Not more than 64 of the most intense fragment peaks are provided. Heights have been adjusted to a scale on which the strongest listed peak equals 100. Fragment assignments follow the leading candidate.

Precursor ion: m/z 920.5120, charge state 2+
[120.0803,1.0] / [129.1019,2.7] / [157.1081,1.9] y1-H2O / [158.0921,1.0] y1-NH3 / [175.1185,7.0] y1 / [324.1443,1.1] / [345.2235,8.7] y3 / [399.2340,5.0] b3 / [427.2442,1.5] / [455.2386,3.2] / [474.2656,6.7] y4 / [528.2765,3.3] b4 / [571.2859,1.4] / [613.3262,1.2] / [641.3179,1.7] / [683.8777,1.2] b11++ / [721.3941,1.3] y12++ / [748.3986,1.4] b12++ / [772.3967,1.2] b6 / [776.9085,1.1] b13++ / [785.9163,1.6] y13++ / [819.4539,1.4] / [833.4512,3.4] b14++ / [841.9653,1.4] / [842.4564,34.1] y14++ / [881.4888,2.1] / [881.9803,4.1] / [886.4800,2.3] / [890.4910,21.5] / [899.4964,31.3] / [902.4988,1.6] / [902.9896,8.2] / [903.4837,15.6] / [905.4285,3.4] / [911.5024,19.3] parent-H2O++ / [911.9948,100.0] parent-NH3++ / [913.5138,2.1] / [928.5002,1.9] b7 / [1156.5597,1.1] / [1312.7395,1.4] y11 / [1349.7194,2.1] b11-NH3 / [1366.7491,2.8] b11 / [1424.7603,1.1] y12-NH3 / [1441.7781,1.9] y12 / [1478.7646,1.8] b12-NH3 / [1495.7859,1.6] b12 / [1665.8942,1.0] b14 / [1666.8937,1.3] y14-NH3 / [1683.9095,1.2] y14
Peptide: RLEEMLRPLVEEGLR (99%)
Modifications: none
Formula: C79H138N24O24S
Matched intensity: 66%
Species: Homo sapiens
Observed mass: 1839.009 Da
Order not shown by the fragments: M5-L6, P8-E11

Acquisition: Sample origin: Homo sapiens. Experimental condition: clinical group: histologically normal; time: fetal; material: liver; extract: basic reversed-phase peptide fractionation; method: basic reversed-phase fractionation, LTQ Orbitrap Elite; fraction: 02. Proteins were subjected to digestion with trypsin. Precursor fragmentation: HCD.